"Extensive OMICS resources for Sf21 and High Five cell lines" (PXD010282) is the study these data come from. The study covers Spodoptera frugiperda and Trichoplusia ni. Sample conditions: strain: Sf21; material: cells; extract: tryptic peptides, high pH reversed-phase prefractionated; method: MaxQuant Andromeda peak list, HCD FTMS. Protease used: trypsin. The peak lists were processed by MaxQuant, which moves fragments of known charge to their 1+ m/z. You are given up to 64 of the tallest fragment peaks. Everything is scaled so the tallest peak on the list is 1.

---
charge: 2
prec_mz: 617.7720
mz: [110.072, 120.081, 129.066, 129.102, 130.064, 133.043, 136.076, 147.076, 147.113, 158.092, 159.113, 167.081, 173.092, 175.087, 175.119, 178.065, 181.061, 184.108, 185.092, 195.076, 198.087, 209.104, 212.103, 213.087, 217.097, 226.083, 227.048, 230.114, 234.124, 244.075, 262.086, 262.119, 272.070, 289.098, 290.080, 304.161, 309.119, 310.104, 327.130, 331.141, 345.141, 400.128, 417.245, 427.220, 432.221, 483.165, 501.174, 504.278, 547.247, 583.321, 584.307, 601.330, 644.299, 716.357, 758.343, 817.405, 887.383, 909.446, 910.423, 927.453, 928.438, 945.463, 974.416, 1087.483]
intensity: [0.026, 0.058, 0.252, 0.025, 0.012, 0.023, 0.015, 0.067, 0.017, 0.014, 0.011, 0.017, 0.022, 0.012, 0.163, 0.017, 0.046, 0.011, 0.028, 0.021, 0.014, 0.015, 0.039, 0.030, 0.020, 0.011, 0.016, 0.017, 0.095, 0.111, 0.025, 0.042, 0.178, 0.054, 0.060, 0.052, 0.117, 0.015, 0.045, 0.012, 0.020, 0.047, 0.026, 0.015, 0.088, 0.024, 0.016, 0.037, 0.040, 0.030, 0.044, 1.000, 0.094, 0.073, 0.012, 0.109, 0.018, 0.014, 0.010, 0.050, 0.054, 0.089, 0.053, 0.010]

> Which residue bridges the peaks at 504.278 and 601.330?
Observed difference: 97.052. Matching residue: proline (P). Residue mass: 97.053.

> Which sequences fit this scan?
EC(cam)QTDPSLER (secure, 99%)

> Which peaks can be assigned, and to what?
133.043,C(cam) immonium
158.092,y1-NH3+
167.081,int PS-H2O
175.119,y1+
185.092,int PS
212.103,int QT-H2O
213.087,int DP
230.114,int QT
262.086,a2+
272.070,b2-H2O+
289.098,int C(cam)Q
290.080,b2+
304.161,y2+
327.130,int QTD-H2O
345.141,int QTD
400.128,b3-H2O+
417.245,y3+
427.220,int PSLE
501.174,b4-H2O+
504.278,y4+
583.321,y5-H2O+
584.307,y5-NH3+
601.330,y5+
716.357,y6+
817.405,y7+
927.453,y8-H2O+
928.438,y8-NH3+
945.463,y8+
1087.483,y9-H2O+